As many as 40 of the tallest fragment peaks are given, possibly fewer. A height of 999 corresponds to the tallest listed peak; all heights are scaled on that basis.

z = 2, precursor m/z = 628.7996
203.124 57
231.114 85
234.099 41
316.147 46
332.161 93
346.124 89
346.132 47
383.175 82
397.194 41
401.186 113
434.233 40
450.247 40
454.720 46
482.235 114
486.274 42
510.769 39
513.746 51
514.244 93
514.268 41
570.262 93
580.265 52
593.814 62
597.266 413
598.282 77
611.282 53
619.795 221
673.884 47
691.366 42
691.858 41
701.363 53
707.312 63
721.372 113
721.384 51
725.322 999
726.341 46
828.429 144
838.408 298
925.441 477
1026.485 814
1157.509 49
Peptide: VMTSIQDRYGS, 99%
Modified residues: none
Molecular formula: C52H85N15O19S
Explained intensity: 74%
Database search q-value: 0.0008
Source protein: ADP-ribosylation factor GTPase-activating protein 3 (Arfgap3, Q9D8S3)
Protein positions: 513-523
Order taken from the database: R8-S11
Assigned peaks: 203.124 -> a2, 231.114 -> b2, 332.161 -> b3, 401.186 -> b4-H2O, 482.235 -> y4, 513.746 -> y9^2, 514.268 -> b5-H2O, 570.262 -> y10-H2O^2, 597.266 -> y5, 619.795 -> prec-H2O^2, 707.312 -> y6-H2O, 725.322 -> y6, 838.408 -> y7, 925.441 -> y8, 1026.485 -> y9, 1157.509 -> y10

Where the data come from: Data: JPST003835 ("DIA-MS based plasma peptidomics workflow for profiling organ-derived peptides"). Species sampled: Mus musculus. Conditions of this sample: material: pancreas; extract: endogenous peptide extract. No protease was added before measurement. Instrument of acquisition: timsTOF HT.